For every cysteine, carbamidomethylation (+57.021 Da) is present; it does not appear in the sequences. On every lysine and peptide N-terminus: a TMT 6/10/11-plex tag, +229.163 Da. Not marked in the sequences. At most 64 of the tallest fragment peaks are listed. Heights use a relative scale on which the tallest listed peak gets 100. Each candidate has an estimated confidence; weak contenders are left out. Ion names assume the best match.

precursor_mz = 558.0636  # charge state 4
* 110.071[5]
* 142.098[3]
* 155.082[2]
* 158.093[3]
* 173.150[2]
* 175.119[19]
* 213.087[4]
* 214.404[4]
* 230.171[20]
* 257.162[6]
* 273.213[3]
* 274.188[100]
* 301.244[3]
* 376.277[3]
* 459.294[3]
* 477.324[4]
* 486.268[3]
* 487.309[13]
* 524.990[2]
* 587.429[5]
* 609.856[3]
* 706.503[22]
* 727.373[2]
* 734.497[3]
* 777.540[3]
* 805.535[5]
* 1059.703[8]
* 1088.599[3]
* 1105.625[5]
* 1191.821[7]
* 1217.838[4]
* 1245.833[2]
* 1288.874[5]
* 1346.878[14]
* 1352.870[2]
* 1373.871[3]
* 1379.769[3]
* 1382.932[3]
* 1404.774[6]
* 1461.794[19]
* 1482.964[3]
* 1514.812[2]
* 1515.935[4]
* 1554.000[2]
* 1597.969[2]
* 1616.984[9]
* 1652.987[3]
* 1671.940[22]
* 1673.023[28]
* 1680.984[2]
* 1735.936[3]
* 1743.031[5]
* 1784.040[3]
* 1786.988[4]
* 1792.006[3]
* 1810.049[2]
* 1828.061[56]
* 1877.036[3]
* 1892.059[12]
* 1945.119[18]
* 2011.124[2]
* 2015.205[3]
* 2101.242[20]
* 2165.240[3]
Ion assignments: y2 274.188; a2 706.503; intact tag 230.171; y1 175.119; b11-CH4SO 1892.059; y2-NH3 257.162; b3 805.535; b1 587.429; y4 486.268; y1-NH3 158.093; b2 734.497; a3 777.540; b5-CH4SO 1245.833; y7-CH4SO 727.373
Peptide matches:
- KFAM[Oxidation]KEM[Oxidation]GTPDVR (secure)
Chemical formula: C89[13C]12H168N21[15N]3O27S2 | Calculated monoisotopic mass: 2228.2266 Da | Precursor mass error: -0.6 ppm | Cleavages seen: 6 of 12 | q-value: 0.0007 | Organism: Homo sapiens | Neutral mass: 2228.225 Da | Residues whose order the peaks leave open: M4-T9, P10-D11

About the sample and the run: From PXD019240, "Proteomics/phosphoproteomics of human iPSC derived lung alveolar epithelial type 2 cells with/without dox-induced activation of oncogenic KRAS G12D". Sample species: Homo sapiens. The sample: strain: iPSC line with NKX2-1 GFP and SFTPC tdTomato reporters; material: iPSC-derived alveolar epithelial type 2 cells; genotype: doxycycline-inducible KRAS G12D in AAVS1; extract: whole proteome; tmt mix: doxycycline vs vehicle. The peptides result from digestion with trypsin. What were the spectra measured on? Q Exactive HF-X. Charge deconvolution was applied to those fragments whose charge was readable.